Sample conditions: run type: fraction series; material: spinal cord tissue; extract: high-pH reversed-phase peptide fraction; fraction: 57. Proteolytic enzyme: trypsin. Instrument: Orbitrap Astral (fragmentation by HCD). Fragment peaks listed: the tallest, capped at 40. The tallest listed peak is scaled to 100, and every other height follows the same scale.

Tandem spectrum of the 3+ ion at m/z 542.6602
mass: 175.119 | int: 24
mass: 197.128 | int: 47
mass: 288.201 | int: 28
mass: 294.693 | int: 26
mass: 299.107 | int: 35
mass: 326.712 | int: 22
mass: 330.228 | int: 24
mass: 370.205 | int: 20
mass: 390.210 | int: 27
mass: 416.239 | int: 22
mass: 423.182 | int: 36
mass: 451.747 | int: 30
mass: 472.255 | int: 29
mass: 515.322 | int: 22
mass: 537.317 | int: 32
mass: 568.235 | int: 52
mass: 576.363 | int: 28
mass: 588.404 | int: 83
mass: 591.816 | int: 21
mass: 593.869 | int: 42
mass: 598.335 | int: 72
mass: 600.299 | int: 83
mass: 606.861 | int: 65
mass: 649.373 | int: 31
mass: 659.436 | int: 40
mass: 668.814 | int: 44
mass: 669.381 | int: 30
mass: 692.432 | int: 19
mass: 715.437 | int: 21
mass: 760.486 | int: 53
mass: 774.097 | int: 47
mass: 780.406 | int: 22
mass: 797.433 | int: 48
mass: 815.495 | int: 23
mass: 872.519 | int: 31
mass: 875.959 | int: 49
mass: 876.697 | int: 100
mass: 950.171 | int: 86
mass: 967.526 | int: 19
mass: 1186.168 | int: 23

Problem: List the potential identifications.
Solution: (tmtpro)-LVAAAVQAFYLR
Confidence in the match: almost certain

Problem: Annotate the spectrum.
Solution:
- 175.119: y_1
- 288.201: y_2
- 370.205: int(AAVQ)
- 588.404: b_3
- 598.335: y_4
- 659.436: b_4
- 669.381: y_5
- 780.406: y_6-NH3
- 797.433: y_6
- 967.526: y_8

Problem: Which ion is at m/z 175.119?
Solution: The ion y_1 accounts for m/z 175.119: the last residue (R), charge 1+.

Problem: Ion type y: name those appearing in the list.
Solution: y1, y2, y4, y5, y6 and y8.